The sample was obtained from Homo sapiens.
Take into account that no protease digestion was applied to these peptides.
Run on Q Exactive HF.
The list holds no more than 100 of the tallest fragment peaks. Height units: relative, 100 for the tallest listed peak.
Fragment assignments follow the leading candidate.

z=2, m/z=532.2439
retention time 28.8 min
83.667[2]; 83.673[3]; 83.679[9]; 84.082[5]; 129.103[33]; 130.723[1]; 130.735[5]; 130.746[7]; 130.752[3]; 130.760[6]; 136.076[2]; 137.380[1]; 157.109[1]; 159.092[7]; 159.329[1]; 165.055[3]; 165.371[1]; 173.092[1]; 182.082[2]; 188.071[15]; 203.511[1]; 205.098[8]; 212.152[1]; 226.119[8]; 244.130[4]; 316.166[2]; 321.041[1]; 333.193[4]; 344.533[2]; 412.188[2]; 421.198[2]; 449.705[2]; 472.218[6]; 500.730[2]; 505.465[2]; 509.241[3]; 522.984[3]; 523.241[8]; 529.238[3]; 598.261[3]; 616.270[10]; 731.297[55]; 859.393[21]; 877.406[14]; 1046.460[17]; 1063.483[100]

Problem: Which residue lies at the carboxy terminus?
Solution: W = tryptophan.

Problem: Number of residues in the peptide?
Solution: Length: 9 residues.

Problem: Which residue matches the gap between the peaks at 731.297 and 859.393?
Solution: Spacing 128.096 -> lysine (K), residue mass 128.095.

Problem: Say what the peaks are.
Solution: 205.098: y1, 333.193: y2, 472.218: b4, 529.238: b5, 616.270: b6, 731.297: b7, 859.393: b8, 316.166: y2-NH3, 598.261: b6-H2O, 421.198: b8-H2O(2+), 523.241: p-H2O(2+), 1063.483: p, 84.082: immonium K-NH3, 159.092: immonium W

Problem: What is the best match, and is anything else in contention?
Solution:
#1 REGEGSDKW [99%]

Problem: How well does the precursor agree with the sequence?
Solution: Theoretical m/z 532.2438; mass error +0.2 ppm.

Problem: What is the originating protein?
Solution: Thyroid hormone receptor-associated protein 3 (THRAP3, Q9Y2W1), residues 886 to 894.